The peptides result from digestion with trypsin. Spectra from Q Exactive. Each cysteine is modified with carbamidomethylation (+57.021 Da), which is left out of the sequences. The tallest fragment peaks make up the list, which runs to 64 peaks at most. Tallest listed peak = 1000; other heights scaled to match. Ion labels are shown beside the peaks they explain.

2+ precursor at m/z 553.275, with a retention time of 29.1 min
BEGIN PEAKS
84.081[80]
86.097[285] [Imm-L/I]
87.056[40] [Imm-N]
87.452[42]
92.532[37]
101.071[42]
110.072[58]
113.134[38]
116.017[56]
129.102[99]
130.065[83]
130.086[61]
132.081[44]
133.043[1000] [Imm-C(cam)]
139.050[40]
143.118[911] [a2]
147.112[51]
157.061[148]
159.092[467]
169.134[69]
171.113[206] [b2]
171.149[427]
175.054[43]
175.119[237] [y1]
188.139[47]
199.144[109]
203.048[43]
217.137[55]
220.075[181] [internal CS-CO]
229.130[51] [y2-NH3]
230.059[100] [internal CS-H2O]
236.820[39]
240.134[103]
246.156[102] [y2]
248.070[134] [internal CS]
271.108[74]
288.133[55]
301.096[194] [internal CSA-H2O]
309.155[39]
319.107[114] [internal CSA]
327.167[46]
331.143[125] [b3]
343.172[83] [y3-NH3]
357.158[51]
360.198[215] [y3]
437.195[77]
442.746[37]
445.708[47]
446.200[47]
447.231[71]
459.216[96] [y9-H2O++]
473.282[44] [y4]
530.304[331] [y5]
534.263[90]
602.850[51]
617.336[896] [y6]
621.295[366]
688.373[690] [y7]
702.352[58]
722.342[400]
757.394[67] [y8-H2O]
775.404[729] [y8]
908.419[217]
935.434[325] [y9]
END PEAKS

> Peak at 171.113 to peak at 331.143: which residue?
Gap: 160.030 | Match: cysteine (C) with carbamidomethylation | Residue mass: 160.031

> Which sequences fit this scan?
GICSASGLNAR, probability 99%